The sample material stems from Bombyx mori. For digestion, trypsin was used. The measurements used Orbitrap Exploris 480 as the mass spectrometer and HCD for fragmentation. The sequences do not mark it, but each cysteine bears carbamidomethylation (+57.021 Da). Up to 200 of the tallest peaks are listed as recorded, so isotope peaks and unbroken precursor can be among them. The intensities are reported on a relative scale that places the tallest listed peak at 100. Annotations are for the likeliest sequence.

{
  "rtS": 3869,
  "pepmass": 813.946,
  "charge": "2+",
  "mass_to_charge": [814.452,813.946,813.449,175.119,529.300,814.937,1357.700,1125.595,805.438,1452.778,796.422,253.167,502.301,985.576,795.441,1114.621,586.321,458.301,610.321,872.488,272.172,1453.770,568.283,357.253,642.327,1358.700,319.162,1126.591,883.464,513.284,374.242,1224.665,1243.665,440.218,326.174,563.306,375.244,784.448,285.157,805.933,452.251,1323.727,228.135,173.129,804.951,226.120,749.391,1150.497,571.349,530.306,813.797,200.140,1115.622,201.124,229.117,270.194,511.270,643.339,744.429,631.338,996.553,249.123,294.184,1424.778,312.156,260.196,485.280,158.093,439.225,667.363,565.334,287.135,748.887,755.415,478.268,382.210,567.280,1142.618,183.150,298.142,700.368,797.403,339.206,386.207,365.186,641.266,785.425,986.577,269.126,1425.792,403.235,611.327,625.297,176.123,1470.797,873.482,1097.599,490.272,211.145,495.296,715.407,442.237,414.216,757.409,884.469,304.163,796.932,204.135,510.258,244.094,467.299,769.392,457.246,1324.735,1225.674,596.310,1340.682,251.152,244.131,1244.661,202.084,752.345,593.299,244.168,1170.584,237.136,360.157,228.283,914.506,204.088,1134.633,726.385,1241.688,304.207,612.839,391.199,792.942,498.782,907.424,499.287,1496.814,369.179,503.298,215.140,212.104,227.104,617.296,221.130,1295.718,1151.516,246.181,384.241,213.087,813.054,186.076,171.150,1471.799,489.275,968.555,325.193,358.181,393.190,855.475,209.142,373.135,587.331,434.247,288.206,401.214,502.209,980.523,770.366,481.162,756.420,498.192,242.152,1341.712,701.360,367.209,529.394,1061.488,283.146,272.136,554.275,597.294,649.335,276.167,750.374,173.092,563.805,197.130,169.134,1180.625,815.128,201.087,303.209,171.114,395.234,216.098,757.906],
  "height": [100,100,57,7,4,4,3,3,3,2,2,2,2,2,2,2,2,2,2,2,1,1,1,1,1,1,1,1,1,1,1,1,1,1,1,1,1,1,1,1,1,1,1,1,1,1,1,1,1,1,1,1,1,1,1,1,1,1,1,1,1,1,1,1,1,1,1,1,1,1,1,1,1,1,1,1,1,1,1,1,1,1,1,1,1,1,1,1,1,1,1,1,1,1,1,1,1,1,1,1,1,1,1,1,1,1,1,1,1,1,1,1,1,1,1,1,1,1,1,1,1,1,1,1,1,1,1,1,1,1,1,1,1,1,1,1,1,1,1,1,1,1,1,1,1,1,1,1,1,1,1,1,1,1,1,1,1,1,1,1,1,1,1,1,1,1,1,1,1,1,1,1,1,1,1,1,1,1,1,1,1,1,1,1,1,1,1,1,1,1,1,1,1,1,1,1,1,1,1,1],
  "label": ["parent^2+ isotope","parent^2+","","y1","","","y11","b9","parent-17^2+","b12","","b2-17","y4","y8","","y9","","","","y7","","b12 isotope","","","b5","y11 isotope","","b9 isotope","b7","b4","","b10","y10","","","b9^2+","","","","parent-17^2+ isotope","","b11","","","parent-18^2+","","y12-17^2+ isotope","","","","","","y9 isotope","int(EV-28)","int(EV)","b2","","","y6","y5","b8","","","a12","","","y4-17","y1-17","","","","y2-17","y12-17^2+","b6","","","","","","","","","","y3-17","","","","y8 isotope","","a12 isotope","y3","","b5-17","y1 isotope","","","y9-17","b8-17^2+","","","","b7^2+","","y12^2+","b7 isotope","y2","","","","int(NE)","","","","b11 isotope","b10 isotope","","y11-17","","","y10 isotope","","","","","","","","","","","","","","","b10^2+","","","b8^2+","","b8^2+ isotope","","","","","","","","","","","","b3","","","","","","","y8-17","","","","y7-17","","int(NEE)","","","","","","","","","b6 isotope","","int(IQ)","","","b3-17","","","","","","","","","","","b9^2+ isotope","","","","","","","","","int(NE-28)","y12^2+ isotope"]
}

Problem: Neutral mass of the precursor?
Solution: 1625.877 Da, from (m/z − 1.00728) × 2.

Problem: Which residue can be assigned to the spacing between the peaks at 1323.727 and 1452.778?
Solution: The step is 129.051; glutamate (E) has residue mass 129.043 and matches it.

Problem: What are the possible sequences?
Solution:
* IRNEEIQIEVVER	0.99